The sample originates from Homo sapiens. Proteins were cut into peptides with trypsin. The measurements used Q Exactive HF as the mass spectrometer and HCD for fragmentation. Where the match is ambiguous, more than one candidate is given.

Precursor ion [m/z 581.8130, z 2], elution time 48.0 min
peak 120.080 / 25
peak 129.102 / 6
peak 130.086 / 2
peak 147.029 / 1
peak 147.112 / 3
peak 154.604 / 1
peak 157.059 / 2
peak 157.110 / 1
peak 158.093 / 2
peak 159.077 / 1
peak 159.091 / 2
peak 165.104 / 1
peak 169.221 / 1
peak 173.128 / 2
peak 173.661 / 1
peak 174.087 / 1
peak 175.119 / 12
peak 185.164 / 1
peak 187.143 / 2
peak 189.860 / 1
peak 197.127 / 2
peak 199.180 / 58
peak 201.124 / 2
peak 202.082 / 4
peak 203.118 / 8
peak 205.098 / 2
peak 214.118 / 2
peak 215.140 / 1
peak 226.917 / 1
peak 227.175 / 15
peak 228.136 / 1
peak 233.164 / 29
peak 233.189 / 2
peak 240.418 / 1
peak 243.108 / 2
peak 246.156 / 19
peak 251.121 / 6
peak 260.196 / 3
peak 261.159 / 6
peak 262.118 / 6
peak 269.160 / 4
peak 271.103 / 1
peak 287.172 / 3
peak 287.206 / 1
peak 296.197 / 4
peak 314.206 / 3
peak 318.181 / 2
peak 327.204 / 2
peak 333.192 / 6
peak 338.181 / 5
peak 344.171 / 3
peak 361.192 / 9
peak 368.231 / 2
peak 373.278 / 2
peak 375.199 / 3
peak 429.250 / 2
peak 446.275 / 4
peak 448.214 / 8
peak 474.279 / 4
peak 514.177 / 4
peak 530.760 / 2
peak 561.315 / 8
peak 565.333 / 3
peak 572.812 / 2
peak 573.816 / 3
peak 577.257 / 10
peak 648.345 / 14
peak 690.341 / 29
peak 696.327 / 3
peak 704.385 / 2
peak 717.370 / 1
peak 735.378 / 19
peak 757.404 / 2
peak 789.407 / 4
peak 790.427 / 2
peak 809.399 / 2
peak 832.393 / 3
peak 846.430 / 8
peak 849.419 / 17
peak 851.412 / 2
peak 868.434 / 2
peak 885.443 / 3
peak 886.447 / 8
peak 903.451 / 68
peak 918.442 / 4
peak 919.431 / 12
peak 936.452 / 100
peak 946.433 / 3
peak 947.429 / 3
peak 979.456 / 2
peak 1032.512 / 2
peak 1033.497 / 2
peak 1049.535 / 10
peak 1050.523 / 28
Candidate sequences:
  LLSNSSSLWR (confident)
Modifications: none | Precursor error: -2.4 ppm | Share of listed intensity explained: 44% | Cleavages seen: 8 of 9 | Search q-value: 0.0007
Labelled peaks:
m/z 157.110: y1-H2O
m/z 158.093: y1-NH3
m/z 159.091: Imm-W
m/z 173.128: LS-CO internal
m/z 174.087: SN-CO internal
m/z 175.119: y1
m/z 199.180: a2
m/z 201.124: LS internal
m/z 202.082: SN internal
m/z 227.175: b2
m/z 296.197: b3-H2O
m/z 314.206: b3
m/z 344.171: y2-NH3
m/z 474.279: y3
m/z 561.315: y4
m/z 572.812: precursor-H2O++
m/z 648.345: y5
m/z 717.370: y6-H2O
m/z 735.378: y6
m/z 832.393: y7-NH3
m/z 849.419: y7
m/z 918.442: y8-H2O
m/z 919.431: y8-NH3
m/z 936.452: y8
m/z 1032.512: y9-NH3
m/z 1049.535: y9